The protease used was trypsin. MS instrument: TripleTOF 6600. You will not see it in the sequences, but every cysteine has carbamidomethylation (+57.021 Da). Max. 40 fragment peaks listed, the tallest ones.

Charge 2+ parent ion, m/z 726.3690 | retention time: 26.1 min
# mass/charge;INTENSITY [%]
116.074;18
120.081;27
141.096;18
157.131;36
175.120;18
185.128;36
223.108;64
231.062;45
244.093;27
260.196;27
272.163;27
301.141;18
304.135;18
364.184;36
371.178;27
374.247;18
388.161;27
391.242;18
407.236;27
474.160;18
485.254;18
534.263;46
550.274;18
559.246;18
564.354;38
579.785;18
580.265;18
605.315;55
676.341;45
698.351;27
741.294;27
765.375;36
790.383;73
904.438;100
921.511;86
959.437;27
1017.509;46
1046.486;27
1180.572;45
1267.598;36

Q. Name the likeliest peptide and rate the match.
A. LASYLNNAACNLK
Confidence: very high

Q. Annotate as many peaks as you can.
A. y2 +LK = 260.20 | y4 +CN = 534.26 | y5 +A = 605.32 | y6 +A = 676.34 | y7 +N = 790.38 | y8 +N = 904.44 | y9 +L = 1017.51 | y10 +Y = 1180.57 | y11 +S = 1267.60 | b2 +LA = 185.13 | b3 +S = 272.16 | a2 = 157.13 | internal-SYL = 364.18 | internal-CNL = 388.16